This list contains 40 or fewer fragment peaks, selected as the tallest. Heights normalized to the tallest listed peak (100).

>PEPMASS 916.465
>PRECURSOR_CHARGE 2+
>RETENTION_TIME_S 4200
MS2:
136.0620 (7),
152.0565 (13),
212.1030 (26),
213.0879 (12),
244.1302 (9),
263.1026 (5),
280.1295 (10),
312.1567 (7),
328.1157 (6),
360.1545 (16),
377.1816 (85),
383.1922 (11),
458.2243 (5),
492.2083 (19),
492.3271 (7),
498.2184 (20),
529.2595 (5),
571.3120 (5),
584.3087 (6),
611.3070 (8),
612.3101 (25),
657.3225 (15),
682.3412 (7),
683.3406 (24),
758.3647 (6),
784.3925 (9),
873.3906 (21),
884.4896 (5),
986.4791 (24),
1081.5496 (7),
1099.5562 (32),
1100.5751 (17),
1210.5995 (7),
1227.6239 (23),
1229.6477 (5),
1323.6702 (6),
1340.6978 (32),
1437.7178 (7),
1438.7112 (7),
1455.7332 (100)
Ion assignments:
212.10  int PN
213.09  int DP
244.13  b(2)+
263.10  y(2)-NH3+
280.13  y(2)+
360.15  y(3)-NH3+
377.18  y(3)+
458.22  b(4)+
492.21  y(4)+
529.26  b(5)+
657.32  b(6)+
758.36  b(7)+
873.39  b(8)+
986.48  b(9)+
1081.55  b(10)-H2O+
1099.56  b(10)+
1210.60  b(11)-NH3+
1227.62  b(11)+
1323.67  b(12)-NH3+
1340.70  b(12)+
1437.72  b(13)-H2O+
1438.71  b(13)-NH3+
1455.73  b(13)+
Call: KDDVAQTDLLQIDPNF (prob. 99%)
PTMs: none | Bond coverage: 12 of 15 | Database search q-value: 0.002 | Protein: Amino acid transporter heavy chain SLC3A2 (SLC3A2, P08195) | Position in protein: 269-284 | Residues whose order the peaks leave open: K1-D2, D3-V4, N15-F16

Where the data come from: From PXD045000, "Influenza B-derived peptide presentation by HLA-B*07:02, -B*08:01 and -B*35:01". Sample from Homo sapiens. The sample: strain: C1R.B*35:01; material: B-lymphoblastoid cells; genotype: transfected with HLA-B*35:01; treatment: uninfected; extract: HLA class I peptides immunopurified with W6/32 antibody; fraction: pool 2. The peptides were measured without protease digestion. Mass spectrometer: Q Exactive.